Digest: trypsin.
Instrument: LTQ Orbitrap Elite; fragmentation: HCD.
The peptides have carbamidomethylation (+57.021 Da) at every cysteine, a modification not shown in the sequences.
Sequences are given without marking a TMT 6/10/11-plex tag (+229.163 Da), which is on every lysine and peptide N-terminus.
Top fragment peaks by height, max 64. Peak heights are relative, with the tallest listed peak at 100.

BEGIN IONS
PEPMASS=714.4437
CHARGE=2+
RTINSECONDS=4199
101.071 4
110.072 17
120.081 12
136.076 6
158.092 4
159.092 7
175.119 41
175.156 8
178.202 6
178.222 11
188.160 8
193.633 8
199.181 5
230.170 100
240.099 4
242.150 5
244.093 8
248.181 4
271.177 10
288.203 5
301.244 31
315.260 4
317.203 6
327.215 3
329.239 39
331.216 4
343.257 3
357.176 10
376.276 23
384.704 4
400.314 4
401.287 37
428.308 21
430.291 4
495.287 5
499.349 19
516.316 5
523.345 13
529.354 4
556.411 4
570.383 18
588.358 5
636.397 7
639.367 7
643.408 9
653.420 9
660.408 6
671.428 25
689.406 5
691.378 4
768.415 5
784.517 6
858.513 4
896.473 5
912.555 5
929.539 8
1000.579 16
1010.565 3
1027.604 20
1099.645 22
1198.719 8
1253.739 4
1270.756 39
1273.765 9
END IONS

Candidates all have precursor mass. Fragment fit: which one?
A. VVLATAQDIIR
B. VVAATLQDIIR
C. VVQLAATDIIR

B, that is, VVAATLQDIIR. Looking at matched b and y ions, we get 11 for A, 15 for B and 10 for C.

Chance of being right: 0.99
Fragment matches: 101.07 (immonium Q), 158.09 (y1-NH3), 175.12 (y1), 230.17 (intact tag), 242.15 (internal-LQ), 244.09 (internal-QD), 271.18 (y2-NH3), 288.20 (y2), 301.24 (a1), 329.24 (b1), 357.18 (internal-LQD), 400.31 (a2), 401.29 (y3), 428.31 (b2), 499.35 (b3), 516.32 (y4), 570.38 (b4), 653.42 (b5-H2O), 671.43 (b5), 784.52 (b6), 858.51 (y7), 929.54 (y8), 1000.58 (y9), 1010.57 (b8-NH3), 1027.60 (b8), 1099.65 (y10)